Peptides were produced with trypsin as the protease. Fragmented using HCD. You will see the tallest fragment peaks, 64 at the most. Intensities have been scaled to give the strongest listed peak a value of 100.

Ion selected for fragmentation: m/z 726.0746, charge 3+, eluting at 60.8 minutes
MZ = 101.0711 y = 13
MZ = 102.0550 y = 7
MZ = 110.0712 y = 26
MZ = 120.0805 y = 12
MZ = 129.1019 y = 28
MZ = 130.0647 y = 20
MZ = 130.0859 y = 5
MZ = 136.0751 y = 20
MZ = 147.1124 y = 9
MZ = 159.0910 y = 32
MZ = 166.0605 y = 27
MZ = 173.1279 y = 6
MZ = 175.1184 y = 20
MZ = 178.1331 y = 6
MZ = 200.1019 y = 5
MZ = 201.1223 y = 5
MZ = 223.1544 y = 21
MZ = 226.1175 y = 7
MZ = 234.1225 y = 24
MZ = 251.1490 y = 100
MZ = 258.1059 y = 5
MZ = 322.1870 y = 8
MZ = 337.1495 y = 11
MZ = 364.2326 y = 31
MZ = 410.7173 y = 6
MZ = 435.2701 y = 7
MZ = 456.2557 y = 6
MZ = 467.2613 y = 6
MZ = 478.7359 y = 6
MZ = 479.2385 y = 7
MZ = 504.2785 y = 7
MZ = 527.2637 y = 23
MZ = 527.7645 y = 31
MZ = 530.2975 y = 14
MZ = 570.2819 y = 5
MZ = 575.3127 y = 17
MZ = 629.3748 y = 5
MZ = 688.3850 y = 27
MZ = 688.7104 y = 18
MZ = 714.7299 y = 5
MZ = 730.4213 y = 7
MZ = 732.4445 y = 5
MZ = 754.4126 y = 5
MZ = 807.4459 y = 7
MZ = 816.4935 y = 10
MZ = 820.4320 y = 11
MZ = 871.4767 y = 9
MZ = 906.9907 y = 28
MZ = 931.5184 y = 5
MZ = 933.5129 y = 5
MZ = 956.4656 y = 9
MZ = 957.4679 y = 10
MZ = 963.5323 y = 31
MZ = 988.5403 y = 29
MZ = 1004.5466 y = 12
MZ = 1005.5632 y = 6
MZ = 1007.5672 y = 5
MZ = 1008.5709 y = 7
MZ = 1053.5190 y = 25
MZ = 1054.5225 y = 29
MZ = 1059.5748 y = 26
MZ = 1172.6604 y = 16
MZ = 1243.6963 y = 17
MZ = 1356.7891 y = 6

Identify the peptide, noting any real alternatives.
LHLAQEQLALAGDKIASLER (confidence 99%)

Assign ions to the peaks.
101.0711 (imm. Q); 102.0550 (imm. E); 110.0712 (imm. H); 173.1279 (internal SL-CO); 175.1184 (y1+); 200.1019 (internal AQ); 201.1223 (internal SL); 223.1544 (a2+); 251.1490 (b2+); 258.1059 (internal QE); 322.1870 (internal HLA); 364.2326 (b3+); 410.7173 (b7++); 435.2701 (b4+); 467.2613 (b8++); 504.2785 (y4+); 530.2975 (y10++); 575.3127 (y5+); 807.4459 (y15++); 816.4935 (y7+); 820.4320 (b7+); 871.4767 (y16++); 906.9907 (y17++); 931.5184 (y8+); 933.5129 (b8+); 963.5323 (y18++); 988.5403 (y9+); 1004.5466 (b9+); 1059.5748 (y10+); 1172.6604 (y11+); 1243.6963 (y12+); 1356.7891 (y13+)

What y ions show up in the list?
y1, y4, y5, y7, y8, y9, y10, y11, y12, y13, y15, y16, y17 and y18.